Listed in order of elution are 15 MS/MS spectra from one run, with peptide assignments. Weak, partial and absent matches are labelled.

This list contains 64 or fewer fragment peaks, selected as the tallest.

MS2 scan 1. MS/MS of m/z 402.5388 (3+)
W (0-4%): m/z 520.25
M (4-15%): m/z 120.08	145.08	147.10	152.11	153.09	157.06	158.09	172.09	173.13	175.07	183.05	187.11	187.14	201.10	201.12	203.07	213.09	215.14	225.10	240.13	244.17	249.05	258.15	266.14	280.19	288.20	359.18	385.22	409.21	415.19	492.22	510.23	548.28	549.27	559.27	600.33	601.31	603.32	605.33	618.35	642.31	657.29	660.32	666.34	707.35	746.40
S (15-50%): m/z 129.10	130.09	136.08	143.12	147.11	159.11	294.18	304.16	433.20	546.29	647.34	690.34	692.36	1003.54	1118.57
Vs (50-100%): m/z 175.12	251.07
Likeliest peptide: SDDK(me)VTLEER (leaning, 70%); else SDD(me)KVTLEER (doubtful, 15%)
Protein's organism: Homo sapiens | Measured neutral mass: 1204.595 Da
Labelled peaks (top candidate): [(158.09, "y1-NH3"), (175.07, "a2"), (175.12, "y1"), (203.07, "b2"), (304.16, "y2"), (415.19, "y3-H2O"), (433.20, "y3"), (546.29, "y4"), (559.27, "b5"), (642.31, "b6-H2O"), (647.34, "y5"), (660.32, "b6"), (746.40, "y6"), (1003.54, "y8"), (1118.57, "y9")]

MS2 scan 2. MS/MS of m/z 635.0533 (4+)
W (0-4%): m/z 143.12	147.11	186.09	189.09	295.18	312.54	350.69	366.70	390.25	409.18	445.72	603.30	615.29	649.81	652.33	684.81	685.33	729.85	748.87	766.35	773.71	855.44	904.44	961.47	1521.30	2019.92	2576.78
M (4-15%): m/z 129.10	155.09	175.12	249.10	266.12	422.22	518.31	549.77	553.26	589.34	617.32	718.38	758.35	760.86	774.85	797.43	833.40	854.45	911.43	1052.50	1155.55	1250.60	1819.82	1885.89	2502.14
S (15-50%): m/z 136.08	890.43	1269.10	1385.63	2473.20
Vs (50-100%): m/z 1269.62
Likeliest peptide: unassigned
Measured neutral mass: 2536.184 Da

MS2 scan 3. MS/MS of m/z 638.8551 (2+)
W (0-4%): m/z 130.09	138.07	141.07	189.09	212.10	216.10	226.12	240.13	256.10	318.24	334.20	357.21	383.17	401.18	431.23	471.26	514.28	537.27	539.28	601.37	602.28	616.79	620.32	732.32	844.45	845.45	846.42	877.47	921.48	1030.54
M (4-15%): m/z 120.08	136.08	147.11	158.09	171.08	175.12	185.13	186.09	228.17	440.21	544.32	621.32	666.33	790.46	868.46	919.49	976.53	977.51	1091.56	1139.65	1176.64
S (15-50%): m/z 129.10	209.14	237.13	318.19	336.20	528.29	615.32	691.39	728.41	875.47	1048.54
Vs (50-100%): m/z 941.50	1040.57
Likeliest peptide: HVVPNEVVVQ(deam)R (leaning, 70%); else HVVPN(deam)EVVVQR (doubtful, 20%)
Measured neutral mass: 1275.696 Da
Labelled peaks (top candidate): [(158.09, "y1-NH3"), (175.12, "y1"), (209.14, "a2"), (212.10, "internal PN"), (237.13, "b2"), (318.19, "b3-H2O"), (336.20, "b3"), (471.26, "y8++"), (539.28, "internal PNEVV"), (601.37, "y5"), (844.45, "y7"), (941.50, "y8"), (1040.57, "y9"), (1139.65, "y10")]

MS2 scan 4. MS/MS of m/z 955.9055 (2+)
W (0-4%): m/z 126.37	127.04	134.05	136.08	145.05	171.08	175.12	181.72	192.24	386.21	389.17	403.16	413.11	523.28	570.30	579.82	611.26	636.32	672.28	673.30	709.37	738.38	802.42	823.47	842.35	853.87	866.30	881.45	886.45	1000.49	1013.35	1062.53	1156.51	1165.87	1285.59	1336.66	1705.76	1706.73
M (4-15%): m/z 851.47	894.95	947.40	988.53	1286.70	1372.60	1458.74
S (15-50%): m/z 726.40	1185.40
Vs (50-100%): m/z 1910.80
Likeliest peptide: C(pyrocam)EAC(cam)APGHFGDPSRPGGR (doubtful, 35%)
Measured neutral mass: 1909.796 Da
Labelled peaks: [(175.12, "y1"), (386.21, "y4"), (611.26, "internal PGHFGD"), (709.37, "y7-NH3"), (726.40, "y7"), (866.30, "b8"), (947.40, "precursor-NH3++"), (1013.35, "b9"), (1185.40, "b11"), (1336.66, "y13"), (1910.80, "precursor")]

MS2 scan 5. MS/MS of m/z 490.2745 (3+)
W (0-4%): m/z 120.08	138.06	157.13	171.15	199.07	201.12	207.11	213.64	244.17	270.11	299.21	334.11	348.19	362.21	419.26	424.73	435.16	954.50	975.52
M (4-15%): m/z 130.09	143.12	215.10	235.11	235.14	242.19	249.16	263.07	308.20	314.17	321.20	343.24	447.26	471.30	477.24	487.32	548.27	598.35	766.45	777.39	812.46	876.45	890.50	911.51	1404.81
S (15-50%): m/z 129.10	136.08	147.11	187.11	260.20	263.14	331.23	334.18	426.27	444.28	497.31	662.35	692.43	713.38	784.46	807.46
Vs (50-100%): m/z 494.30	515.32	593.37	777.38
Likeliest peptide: K(me)TVTAM(ox)DVVYALK (fairly confident, 90%)
Mass error: +0.7 ppm | Protein's organism: Homo sapiens | Measured neutral mass: 1467.802 Da | Stretches of unproven order: K1-T2
Labelled peaks: [(129.10, "y1-H2O"), (130.09, "y1-NH3"), (136.08, "imm Y"), (147.11, "y1"), (187.11, "internal DV-CO"), (201.12, "internal TV"), (207.11, "internal YA-CO"), (213.64, "b4-H2O++"), (215.10, "internal DV"), (235.11, "internal YA"), (235.14, "internal VY-CO"), (242.19, "y2-H2O"), (244.17, "b2"), (249.16, "b5-H2O++"), (260.20, "y2"), (263.07, "internal M(ox)D"), (263.14, "internal VY"), (314.17, "internal DVV"), (331.23, "y3"), (334.11, "internal AM(ox)D"), (334.18, "internal VYA"), (343.24, "b3"), (348.19, "internal YAL"), (362.21, "internal VVY"), (426.27, "b4-H2O"), (435.16, "internal TAM(ox)D"), (444.28, "b4"), (447.26, "internal VYAL"), (487.32, "a5"), (494.30, "y4"), (497.31, "b5-H2O"), (515.32, "b5"), (593.37, "y5"), (598.35, "b6-CH4SO"), (662.35, "b6"), (692.43, "y6"), (713.38, "b7-CH4SO"), (777.38, "b7"), (807.46, "y7"), (812.46, "b8-CH4SO"), (876.45, "b8"), (890.50, "y8-CH4SO"), (911.51, "b9-CH4SO"), (954.50, "y8"), (975.52, "b9")]

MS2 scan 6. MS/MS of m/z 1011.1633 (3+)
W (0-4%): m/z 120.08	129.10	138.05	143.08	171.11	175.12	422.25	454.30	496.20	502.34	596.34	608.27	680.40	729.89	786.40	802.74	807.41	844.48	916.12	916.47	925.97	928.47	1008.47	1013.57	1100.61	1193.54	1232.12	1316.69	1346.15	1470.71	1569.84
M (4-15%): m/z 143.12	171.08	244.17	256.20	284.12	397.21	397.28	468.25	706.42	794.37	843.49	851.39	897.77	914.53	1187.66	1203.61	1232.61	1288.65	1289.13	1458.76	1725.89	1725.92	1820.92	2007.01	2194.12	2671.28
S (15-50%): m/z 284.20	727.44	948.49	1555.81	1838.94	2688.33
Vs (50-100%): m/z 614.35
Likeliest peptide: GLDGP(ox)P(ox)GPDGLQGP(ox)P(ox)GPP(ox)GTSSVAHGFLITR (tentative, 60%)
Measured neutral mass: 3030.468 Da
Labelled peaks: [(120.08, "imm F"), (143.08, "internal GP(ox)-CO"), (143.12, "a2"), (171.08, "internal GP(ox)"), (171.11, "b2"), (175.12, "y1"), (284.12, "internal GP(ox)P(ox)"), (422.25, "y7++"), (496.20, "internal P(ox)P(ox)GPD"), (502.34, "y4"), (608.27, "b7-H2O"), (706.42, "y6"), (729.89, "y14++"), (843.49, "y7"), (914.53, "y8"), (916.12, "y28+++"), (948.49, "y19++"), (1008.47, "b11"), (1013.57, "y9"), (1100.61, "y10"), (1187.66, "y11"), (1193.54, "b13"), (1203.61, "y24++"), (1232.12, "y25++"), (1288.65, "y26++"), (1458.76, "y14"), (1555.81, "y15"), (1725.89, "y17"), (1820.92, "y18-H2O"), (1838.94, "y18"), (2007.01, "y20-NH3"), (2194.12, "y22"), (2671.28, "y27-H2O")]

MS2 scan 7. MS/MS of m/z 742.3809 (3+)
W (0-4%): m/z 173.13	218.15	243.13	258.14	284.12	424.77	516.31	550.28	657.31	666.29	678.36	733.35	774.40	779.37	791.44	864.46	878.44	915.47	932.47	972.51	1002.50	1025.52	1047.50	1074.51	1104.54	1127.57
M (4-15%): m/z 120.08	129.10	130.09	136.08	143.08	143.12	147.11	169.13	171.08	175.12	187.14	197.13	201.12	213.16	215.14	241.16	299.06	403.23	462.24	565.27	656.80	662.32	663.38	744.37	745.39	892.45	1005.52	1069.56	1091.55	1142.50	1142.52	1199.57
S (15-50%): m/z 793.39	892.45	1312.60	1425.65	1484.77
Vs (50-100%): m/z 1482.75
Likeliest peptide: LGE(me)HNIDVLEGNEQFINAAK (leaning, 80%)
Measured neutral mass: 2224.121 Da
Labelled peaks: [(120.08, "imm F"), (129.10, "y1-H2O"), (130.09, "y1-NH3"), (143.12, "a2"), (147.11, "y1"), (201.12, "y2-NH3"), (218.15, "y2"), (403.23, "y4"), (516.31, "y5"), (565.27, "b5"), (663.38, "y6"), (678.36, "b6"), (791.44, "y7"), (793.39, "b7"), (864.46, "a8"), (892.45, "b8"), (1091.55, "y10")]

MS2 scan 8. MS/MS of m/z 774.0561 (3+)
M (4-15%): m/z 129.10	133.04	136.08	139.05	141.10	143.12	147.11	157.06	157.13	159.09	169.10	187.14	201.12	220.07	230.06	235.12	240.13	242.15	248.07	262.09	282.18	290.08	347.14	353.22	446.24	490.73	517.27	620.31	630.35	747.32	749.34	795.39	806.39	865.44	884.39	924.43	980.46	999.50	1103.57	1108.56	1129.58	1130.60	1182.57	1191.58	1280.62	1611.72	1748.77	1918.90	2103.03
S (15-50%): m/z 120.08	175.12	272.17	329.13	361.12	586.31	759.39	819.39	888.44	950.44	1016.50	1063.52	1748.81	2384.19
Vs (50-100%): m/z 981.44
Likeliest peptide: LK(me)SM(ox)EAEMIQLQEELAAAER (tentative, 55%); else LKSM(ox)E(me)AEMIQLQEELAAAER (doubtful, 15%); else LKSM(ox)EAE(me)MIQLQEELAAAER (doubtful, 15%)
Protein's organism: Homo sapiens | Measured neutral mass: 2319.146 Da
Labelled peaks (top candidate): [(175.12, "y1"), (446.24, "y4"), (517.27, "y5"), (620.31, "y11-H2O++"), (630.35, "y6"), (759.39, "y7"), (819.39, "b7"), (888.44, "y8"), (950.44, "b8"), (980.46, "y17-H2O++"), (1016.50, "y9"), (1063.52, "b9"), (1129.58, "y10"), (1191.58, "b10")]

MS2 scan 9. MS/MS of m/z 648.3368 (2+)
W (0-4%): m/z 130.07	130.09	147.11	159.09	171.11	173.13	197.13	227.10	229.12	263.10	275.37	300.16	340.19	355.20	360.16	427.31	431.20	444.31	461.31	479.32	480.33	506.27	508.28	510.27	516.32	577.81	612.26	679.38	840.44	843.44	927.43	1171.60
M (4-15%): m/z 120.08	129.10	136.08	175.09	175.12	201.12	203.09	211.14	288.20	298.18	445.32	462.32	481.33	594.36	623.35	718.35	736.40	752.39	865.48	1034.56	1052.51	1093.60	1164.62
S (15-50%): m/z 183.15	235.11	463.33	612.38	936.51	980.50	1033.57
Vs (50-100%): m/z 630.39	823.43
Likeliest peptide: MALDIEIATYR (fairly confident, 90%)
Mass error: -0.1 ppm | Measured neutral mass: 1294.659 Da | Stretches of unproven order: A8-Y10
Labelled peaks: [(136.08, "imm Y"), (175.09, "a2"), (175.12, "y1"), (203.09, "b2"), (431.20, "b4"), (510.27, "y4"), (623.35, "y5"), (752.39, "y6"), (865.48, "y7"), (980.50, "y8"), (1093.60, "y9"), (1164.62, "y10")]

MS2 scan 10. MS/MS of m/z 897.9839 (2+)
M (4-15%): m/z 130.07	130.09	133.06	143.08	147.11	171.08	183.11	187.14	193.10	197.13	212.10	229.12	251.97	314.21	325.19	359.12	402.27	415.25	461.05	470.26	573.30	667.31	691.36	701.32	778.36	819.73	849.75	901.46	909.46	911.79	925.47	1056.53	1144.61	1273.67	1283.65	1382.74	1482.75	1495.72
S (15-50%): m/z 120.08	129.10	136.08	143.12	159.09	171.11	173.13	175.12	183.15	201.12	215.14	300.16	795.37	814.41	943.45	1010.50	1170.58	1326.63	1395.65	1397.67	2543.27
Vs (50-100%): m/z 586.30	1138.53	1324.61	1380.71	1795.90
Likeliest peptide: SLLTPLNLEIDPNAQ(deam)R (tentative, 55%); else SLLTPLNLEIDPN(deam)AQR (tentative, 40%)
Protein's organism: Homo sapiens | Measured neutral mass: 1793.953 Da
Labelled peaks (top candidate): [(173.13, "a2"), (175.12, "y1"), (183.11, "b2-H2O"), (201.12, "b2"), (314.21, "b3"), (325.19, "internal PLN"), (415.25, "b4"), (470.26, "internal LNLE"), (586.30, "y5"), (701.32, "y6"), (814.41, "y7"), (943.45, "y8"), (1056.53, "y9"), (1170.58, "y10"), (1283.65, "y11"), (1380.71, "y12")]

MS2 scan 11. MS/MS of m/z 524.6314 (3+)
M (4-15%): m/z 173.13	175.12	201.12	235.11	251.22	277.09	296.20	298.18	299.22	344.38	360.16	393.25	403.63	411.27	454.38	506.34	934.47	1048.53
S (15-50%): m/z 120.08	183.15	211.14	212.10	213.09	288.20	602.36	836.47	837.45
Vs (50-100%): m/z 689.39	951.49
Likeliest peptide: ISLPLPN(deam)FSSLNLR (tentative, 40%)
Measured neutral mass: 1570.872 Da
Labelled peaks: [(120.08, "imm F"), (173.13, "a2"), (175.12, "y1"), (183.15, "internal LP-CO"), (201.12, "b2"), (211.14, "internal LP"), (213.09, "internal PN(deam)"), (235.11, "internal FS"), (288.20, "y2"), (296.20, "b3-H2O"), (298.18, "internal SLP"), (360.16, "internal PN(deam)F"), (393.25, "b4-H2O"), (506.34, "b5-H2O"), (602.36, "y5"), (689.39, "y6"), (836.47, "y7"), (934.47, "y8-NH3"), (951.49, "y8"), (1048.53, "y9")]

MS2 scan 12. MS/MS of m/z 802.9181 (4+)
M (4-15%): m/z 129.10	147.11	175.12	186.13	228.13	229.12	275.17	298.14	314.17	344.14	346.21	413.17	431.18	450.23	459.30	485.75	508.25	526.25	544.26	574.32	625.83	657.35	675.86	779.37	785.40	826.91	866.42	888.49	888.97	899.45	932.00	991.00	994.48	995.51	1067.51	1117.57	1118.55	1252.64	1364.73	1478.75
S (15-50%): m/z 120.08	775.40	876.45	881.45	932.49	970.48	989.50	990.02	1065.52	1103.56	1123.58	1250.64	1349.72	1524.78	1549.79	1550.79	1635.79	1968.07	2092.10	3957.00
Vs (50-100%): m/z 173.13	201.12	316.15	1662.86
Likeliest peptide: EVK(me)GDLENAFLNLVQC(cam)IQNKPLYFADR (leaning, 65%); else EVKGD(me)LENAFLNLVQC(cam)IQNKPLYFADR (doubtful, 15%); else EVKGDLE(me)NAFLNLVQC(cam)IQNKPLYFADR (doubtful, 5%)
Protein's organism: Homo sapiens | Measured neutral mass: 3207.643 Da
Labelled peaks (top candidate): [(120.08, "imm F"), (175.12, "y1"), (201.12, "a2"), (229.12, "b2"), (450.23, "b8++"), (485.75, "b9++"), (508.25, "y4"), (526.25, "b5-NH3"), (785.40, "b7"), (826.91, "y13++"), (876.45, "y14++"), (881.45, "y7"), (899.45, "b8"), (970.48, "b9"), (990.02, "y16++"), (1117.57, "b10"), (1123.58, "y9"), (1364.73, "y11"), (1524.78, "y12"), (1635.79, "y13-NH3"), (2092.10, "y17")]

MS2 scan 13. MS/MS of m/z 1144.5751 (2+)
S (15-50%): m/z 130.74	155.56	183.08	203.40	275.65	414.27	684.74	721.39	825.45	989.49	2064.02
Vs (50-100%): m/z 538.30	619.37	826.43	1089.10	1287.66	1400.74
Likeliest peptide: DGTVLC(cam)ELINALYPEGQ(deam)APVK (fairly confident, 85%)
Mass error: -2.2 ppm | Protein's organism: Homo sapiens | Measured neutral mass: 2287.136 Da | Stretches of unproven order: D1-L8, N10-L12, P14-Q17, A18-K21
Labelled peaks: [(414.27, "y4"), (826.43, "y8"), (989.49, "y9"), (1287.66, "y12"), (1400.74, "y13")]

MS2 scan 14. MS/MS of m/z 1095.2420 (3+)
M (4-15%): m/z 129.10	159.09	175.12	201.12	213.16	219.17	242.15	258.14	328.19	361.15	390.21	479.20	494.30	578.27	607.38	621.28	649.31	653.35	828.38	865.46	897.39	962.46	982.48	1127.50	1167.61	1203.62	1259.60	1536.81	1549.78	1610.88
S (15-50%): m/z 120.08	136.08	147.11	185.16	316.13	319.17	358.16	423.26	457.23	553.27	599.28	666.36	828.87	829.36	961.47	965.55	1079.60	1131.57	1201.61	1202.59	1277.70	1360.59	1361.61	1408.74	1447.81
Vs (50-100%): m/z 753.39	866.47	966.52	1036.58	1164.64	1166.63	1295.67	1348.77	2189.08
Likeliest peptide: RVLDELTLTKADLEM(ox)Q(deam)IESLTEELAYLK selected as M+2 (tentative, 60%); else RVLDELTLTKADLEM(ox)QIESLTEELAYLK selected as M+3 (doubtful, 25%)
Protein's organism: Homo sapiens | Measured neutral mass: 3282.704 Da (M+2 peak)
Labelled peaks (top candidate): [(129.10, "y1-H2O"), (136.08, "imm Y"), (147.11, "y1"), (328.19, "internal VLD"), (358.16, "internal LDE"), (423.26, "y3"), (457.23, "internal VLDE"), (494.30, "y4"), (607.38, "y5"), (865.46, "y7"), (866.47, "y7 M+1"), (966.52, "y8"), (1079.60, "y9"), (1166.63, "y10"), (1295.67, "y11"), (1408.74, "y12")]

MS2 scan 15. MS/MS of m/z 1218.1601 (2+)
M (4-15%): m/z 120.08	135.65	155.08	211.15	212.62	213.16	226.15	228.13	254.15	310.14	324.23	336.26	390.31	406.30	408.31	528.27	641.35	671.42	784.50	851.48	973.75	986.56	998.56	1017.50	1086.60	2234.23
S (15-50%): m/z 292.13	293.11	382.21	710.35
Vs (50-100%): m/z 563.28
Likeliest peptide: LVAEDIPLLFSLLSDVFPGVQY (fairly confident, 90%)
Mass error: +0.9 ppm | Protein's organism: Homo sapiens | Measured neutral mass: 2434.306 Da | Stretches of unproven order: L1-V2, A3-D5, P7-L8, L9-V16, P18-V20, Q21-Y22
Labelled peaks: [(120.08, "imm F"), (155.08, "internal PG"), (211.15, "internal IP"), (213.16, "b2"), (228.13, "internal VQ"), (254.15, "internal PGV"), (292.13, "y2-H2O"), (293.11, "y2-NH3"), (310.14, "y2"), (324.23, "internal IPL"), (382.21, "internal PGVQ"), (528.27, "b5"), (563.28, "y5"), (641.35, "b6"), (671.42, "internal PLLFSL"), (710.35, "y6"), (851.48, "b8")]

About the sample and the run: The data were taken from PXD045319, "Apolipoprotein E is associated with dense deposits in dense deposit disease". Sample from Homo sapiens. The sample: material: laser-microdissected glomeruli (FFPE kidney biopsy). Digestion of the proteins employed trypsin.